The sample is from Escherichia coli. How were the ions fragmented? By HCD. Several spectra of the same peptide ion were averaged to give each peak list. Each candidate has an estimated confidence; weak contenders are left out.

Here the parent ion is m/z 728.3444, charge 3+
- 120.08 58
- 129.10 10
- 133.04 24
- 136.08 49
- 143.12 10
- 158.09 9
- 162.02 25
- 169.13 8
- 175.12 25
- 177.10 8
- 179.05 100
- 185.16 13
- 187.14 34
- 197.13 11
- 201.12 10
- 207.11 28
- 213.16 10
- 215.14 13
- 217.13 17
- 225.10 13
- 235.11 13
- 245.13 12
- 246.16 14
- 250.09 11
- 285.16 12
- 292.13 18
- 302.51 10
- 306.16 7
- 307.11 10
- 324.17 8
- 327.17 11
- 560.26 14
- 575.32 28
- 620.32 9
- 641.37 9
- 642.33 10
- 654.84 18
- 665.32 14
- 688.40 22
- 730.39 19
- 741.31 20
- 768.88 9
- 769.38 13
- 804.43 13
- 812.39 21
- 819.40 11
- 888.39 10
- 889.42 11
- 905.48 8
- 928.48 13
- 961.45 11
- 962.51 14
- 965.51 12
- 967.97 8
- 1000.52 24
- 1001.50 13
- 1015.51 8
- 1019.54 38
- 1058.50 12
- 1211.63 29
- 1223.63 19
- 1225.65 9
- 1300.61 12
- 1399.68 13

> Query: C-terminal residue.
Cysteine (C).

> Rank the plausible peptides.
DRPEQDFLGIEVHSPGVGAC(cam) - 99%

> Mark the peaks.
120.08 Imm-F | 133.04 Imm-C(cam) | 179.05 y1+ | 250.09 y2+ | 285.16 int GVGA | 306.16 int VHS-H2O | 307.11 y3+ | 324.17 int VHS | 560.26 y6+ | 741.31 b6+ | 768.88 b13++ | 769.38 b13++ 13C | 812.39 b14++ | 888.39 b7+ | 889.42 b16++ | 1058.50 b9+ | 1300.61 b11+ | 1399.68 b12+

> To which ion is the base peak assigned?
mz=179.05; ion=y1+; description=the last residue (C), charge 1+

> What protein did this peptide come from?
tRNA (guanine-N(7)-)-methyltransferase (trmB, P0A8I5), residues 84 to 103.

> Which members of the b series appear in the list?
b6, b7, b9, b11, b12, b13, b14 and b16.

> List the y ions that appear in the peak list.
y1, y2, y3 and y6.